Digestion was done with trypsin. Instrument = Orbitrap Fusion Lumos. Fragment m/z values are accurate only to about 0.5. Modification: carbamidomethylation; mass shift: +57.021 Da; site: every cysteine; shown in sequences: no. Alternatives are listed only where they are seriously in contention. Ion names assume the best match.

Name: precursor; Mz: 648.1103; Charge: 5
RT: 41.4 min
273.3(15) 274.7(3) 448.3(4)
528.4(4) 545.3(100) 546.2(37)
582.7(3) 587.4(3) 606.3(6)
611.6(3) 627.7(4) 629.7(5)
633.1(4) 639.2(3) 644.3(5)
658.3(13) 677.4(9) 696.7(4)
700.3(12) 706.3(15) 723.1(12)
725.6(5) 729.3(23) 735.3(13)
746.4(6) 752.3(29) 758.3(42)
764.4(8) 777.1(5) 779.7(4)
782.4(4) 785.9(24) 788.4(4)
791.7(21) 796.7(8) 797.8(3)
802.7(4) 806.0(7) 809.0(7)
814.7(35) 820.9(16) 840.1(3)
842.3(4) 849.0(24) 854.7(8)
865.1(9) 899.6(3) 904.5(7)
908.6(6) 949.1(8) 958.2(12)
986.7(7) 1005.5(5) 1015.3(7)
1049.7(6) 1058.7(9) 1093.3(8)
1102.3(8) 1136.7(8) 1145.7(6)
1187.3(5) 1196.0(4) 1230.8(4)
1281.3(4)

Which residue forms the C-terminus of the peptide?
Arginine (R).

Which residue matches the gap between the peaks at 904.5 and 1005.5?
The residue matching the gap of 101.0 is threonine (T), residue mass 101.0.

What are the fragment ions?
273.3 y4(2+), 448.3 y3, 545.3 y4, 546.2 y4 isotope, 587.4 b5, 658.3 y5, 677.4 b19(3+), 706.3 b20(3+), 735.3 b21(3+), 758.3 b7-NH3 or b22-H2O(3+), 796.7 b14(2+), 814.7 y16-H2O(2+), 865.1 b15(2+), 904.5 b8, 908.6 b16(2+), 958.2 b17(2+), 986.7 b18(2+), 1005.5 b9, 1058.7 b20(2+), 1102.3 b21(2+), 1136.7 b22-H2O(2+), 1145.7 b22(2+), 1196.0 b23(2+)

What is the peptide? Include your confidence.
SRTIESTETYSQHAHSVGGSSSTSTIPICR
How sure: confident, 99%

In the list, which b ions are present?
b5, b8, b9, b14, b15, b16, b17, b18, b19, b20, b21, b22 and b23.

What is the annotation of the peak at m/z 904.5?
You are looking at b8 at m/z 904.5, which corresponds to the first 8 residues (SRTIESTE), charge 1+.